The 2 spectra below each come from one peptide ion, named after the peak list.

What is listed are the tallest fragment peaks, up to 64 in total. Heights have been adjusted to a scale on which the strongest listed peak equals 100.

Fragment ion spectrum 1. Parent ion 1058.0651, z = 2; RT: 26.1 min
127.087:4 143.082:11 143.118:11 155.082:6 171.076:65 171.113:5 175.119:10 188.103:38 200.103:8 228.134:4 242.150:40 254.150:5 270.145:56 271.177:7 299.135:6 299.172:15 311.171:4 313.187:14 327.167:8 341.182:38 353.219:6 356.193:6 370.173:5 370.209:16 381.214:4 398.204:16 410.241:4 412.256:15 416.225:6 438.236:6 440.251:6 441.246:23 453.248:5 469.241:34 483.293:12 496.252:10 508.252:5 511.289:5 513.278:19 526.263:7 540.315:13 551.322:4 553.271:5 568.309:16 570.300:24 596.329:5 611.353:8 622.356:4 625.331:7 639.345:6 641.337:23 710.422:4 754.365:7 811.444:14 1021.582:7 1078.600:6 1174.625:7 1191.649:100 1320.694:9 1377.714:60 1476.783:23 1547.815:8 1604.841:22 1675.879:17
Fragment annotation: 143.118 is a2+; 171.113 is b2+; 175.119 is y1+; 483.293 is a6+; 511.289 is b6+; 540.315 is a7+; 568.309 is b7+; 641.337 is y7+; 1021.582 is y11+; 1078.600 is y12+; 1547.815 is y17+; 1604.841 is y18+
Suggested sequence: GIPGVSGSVGEPGPIGISGPPGAR
Match probability: 90%
Mods: none; Molecular formula: C92H151N27O30; Explained intensity: 14%; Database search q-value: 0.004

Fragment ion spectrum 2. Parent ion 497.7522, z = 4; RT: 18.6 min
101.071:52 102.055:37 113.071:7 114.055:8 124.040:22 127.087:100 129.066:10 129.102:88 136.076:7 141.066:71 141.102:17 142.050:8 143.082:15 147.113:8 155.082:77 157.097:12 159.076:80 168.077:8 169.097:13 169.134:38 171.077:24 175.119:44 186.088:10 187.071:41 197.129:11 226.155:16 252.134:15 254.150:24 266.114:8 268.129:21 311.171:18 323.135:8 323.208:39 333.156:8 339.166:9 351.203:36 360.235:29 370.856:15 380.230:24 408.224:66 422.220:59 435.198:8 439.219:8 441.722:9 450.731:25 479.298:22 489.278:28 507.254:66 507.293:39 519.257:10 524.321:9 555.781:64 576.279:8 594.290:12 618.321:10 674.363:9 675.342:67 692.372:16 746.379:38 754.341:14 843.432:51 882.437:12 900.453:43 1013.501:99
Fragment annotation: 101.071 is immonium Q; 102.055 is immonium E; 159.076 is a2+; 175.119 is y1+; 187.071 is b2+; 252.134 is int PGP; 266.114 is b3-H2O+; 323.135 is b4-H2O+; 360.235 is y3+; 422.220 is y8++; 441.722 is y9-H2O++; 450.731 is y9++; 489.278 is y4+; 618.321 is y5+; 675.342 is y6+; 746.379 is y7+; 843.432 is y8+; 882.437 is y9-H2O+; 900.453 is y9+
Suggested sequence: GEPGPTGIQGPPGPAGEEGKR
Match probability: 90%
Mods: none; Molecular formula: C84H134N26O30; Explained intensity: 35%; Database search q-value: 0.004

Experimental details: Proteins were cut into peptides with trypsin. MS/MS acquired on Q Exactive.